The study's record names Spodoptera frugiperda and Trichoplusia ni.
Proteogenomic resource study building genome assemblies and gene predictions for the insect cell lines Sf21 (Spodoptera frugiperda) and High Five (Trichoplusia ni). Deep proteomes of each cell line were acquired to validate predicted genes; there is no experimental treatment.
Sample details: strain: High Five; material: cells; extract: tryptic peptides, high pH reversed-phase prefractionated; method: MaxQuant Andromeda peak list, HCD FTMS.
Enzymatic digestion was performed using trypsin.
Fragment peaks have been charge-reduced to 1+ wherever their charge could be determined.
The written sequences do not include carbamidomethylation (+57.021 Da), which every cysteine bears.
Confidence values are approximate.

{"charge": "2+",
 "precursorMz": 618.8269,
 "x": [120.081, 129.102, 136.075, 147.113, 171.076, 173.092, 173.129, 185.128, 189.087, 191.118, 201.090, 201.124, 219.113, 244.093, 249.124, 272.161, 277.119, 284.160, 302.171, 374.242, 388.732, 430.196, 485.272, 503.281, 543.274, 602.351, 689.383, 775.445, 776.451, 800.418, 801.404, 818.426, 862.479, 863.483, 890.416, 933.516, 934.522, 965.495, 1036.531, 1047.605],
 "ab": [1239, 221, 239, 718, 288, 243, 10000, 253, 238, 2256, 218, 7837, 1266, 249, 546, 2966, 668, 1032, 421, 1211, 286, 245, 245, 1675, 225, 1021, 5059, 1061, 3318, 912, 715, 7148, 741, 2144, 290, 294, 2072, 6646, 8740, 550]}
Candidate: SLAFESVENLK (0.99)
PTMs: none | Monoisotopic mass: 1235.6398 Da | Mass error: -0.4 ppm | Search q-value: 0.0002 | Protein match: Uncharacterized protein LOC113498627 (LOC113498627, A0A7E5W1L2) | Species: Trichoplusia ni
Peaks accounted for:
147.113	y_1
374.242	y_3
503.281	y_4
602.351	y_5
689.383	y_6
818.426	y_7
965.495	y_8
1036.531	y_9
201.124	b_2
272.161	b_3
129.102	y_1-H2O
485.272	y_4-H2O
800.418	y_7-H2O
801.404	y_7-NH3
173.129	a_2
185.128	LA internal
191.118	AF-CO internal
219.113	AF internal
244.093	EN internal
249.124	FE-CO internal
277.119	FE internal
430.196	SVEN internal
120.081	F immonium